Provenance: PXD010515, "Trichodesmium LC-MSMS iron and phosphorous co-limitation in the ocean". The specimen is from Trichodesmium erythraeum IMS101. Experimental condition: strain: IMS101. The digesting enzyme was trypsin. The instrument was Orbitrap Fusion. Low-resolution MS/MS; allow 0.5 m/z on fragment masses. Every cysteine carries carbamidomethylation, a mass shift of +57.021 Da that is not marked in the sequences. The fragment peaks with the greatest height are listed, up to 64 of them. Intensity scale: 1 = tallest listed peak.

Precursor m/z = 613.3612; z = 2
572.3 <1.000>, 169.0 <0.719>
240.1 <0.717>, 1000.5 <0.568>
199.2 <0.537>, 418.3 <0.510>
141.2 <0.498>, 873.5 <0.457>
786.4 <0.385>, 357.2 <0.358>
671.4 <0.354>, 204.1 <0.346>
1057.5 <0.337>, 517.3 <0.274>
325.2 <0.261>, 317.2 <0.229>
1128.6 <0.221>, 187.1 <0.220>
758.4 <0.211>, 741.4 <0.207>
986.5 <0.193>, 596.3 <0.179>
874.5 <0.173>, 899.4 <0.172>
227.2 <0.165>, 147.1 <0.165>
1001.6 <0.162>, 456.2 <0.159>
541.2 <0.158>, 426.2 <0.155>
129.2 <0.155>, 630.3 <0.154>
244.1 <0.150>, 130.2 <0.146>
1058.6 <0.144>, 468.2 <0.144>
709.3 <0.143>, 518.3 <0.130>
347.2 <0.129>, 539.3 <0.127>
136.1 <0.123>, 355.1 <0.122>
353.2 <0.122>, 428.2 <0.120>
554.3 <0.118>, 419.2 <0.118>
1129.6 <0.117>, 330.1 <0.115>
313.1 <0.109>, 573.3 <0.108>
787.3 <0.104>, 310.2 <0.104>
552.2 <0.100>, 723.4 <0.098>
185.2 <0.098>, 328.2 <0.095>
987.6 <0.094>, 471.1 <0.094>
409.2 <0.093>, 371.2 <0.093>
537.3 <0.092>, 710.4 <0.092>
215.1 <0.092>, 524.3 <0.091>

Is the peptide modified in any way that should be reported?
No, there is none to report.

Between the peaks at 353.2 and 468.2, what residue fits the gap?
Difference 115.0, in line with aspartate (D) (residue mass 115.0).

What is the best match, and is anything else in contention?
{"PAAIDQLVTLGK": "99%"}

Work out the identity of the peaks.
y1 147.1, y2 204.1, y3 317.2, y4 418.3, y5 517.3, y6 630.3, y7 758.4, y8 873.5, y9 986.5, y10 1057.5, y11 1128.6, b2 169.0, b3 240.1, b4 353.2, b5 468.2, b6 596.3, b7 709.3, y7-NH3 741.4, a2 141.2, a4 325.2, y4 M+1 419.2, y8 M+1 874.5, y9 M+1 987.6, y10 M+1 1058.6, y11 M+1 1129.6

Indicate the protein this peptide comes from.
Signal recognition particle protein (ffh, Q111T7), residues 141 to 152.

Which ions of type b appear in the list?
b2, b3, b4, b5, b6 and b7.

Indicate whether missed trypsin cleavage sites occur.
No, none.